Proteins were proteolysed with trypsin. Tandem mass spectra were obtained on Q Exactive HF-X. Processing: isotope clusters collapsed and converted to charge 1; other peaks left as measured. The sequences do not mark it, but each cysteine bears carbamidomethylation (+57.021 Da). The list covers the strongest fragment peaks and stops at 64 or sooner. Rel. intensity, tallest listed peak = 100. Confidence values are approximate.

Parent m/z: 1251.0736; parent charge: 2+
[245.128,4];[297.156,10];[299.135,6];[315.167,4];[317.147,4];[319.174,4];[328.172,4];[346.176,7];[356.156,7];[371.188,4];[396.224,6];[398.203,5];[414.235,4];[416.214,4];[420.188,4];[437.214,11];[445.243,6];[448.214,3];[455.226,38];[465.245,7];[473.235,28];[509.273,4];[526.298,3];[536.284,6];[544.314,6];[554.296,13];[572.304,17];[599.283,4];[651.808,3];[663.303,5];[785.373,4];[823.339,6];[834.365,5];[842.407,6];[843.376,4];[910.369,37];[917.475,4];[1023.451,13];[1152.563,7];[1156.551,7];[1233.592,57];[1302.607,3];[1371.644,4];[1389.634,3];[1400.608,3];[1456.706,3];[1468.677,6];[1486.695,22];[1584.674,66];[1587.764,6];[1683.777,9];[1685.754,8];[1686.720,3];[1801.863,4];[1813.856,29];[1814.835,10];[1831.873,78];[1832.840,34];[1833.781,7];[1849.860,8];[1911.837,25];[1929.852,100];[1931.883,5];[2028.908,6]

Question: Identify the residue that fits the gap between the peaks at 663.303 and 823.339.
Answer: The spacing comes out at 160.036. That corresponds to cysteine (C) with carbamidomethylation, residue mass 160.031.

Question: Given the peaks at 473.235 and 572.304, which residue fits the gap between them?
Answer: Measured gap 99.069 versus residue mass 99.068: a match to valine (V).

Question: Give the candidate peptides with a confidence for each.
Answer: GVSASAVPFTPSS[+79.9663]PLLSCSQEGSR, probability 98%

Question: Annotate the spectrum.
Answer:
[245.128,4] [y2-NH3];[297.156,10] [b4-H2O];[299.135,6] [n/a];[315.167,4] [b4];[317.147,4] [int SASA];[319.174,4] [y3];[328.172,4] [n/a];[346.176,7] [int PFT];[356.156,7] [n/a];[371.188,4] [n/a];[396.224,6] [n/a];[398.203,5] [n/a];[414.235,4] [n/a];[416.214,4] [n/a];[420.188,4] [n/a];[437.214,11] [n/a];[445.243,6] [a6];[448.214,3] [y4];[455.226,38] [b6-H2O];[465.245,7] [n/a];[473.235,28] [b6];[509.273,4] [n/a];[526.298,3] [n/a];[536.284,6] [n/a];[544.314,6] [n/a];[554.296,13] [b7-H2O];[572.304,17] [b7];[599.283,4] [n/a];[651.808,3] [y12-H3PO4++];[663.303,5] [y6];[785.373,4] [n/a];[823.339,6] [y7];[834.365,5] [y15-H2O++];[842.407,6] [n/a];[843.376,4] [y15++];[910.369,37] [y8];[917.475,4] [b10];[1023.451,13] [y9];[1152.563,7] [n/a];[1156.551,7] [n/a];[1233.592,57] [y11];[1302.607,3] [y12-H3PO4];[1371.644,4] [n/a];[1389.634,3] [y13-H3PO4];[1400.608,3] [y12];[1456.706,3] [n/a];[1468.677,6] [n/a];[1486.695,22] [y14-H3PO4];[1584.674,66] [y14];[1587.764,6] [y15-H3PO4];[1683.777,9] [n/a];[1685.754,8] [n/a];[1686.720,3] [n/a];[1801.863,4] [n/a];[1813.856,29] [n/a];[1814.835,10] [n/a];[1831.873,78] [y17-H3PO4];[1832.840,34] [n/a];[1833.781,7] [n/a];[1849.860,8] [n/a];[1911.837,25] [y17-H2O];[1929.852,100] [y17];[1931.883,5] [n/a];[2028.908,6] [y18]

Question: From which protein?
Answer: ARF GTPase-activating protein GIT1 (GIT1, Q9Y2X7), residues 559 to 582.

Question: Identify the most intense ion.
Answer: m/z 1929.852 represents y17, namely the last 17 residues (PFTPSSPLLSCSQEGSR), charge 1+.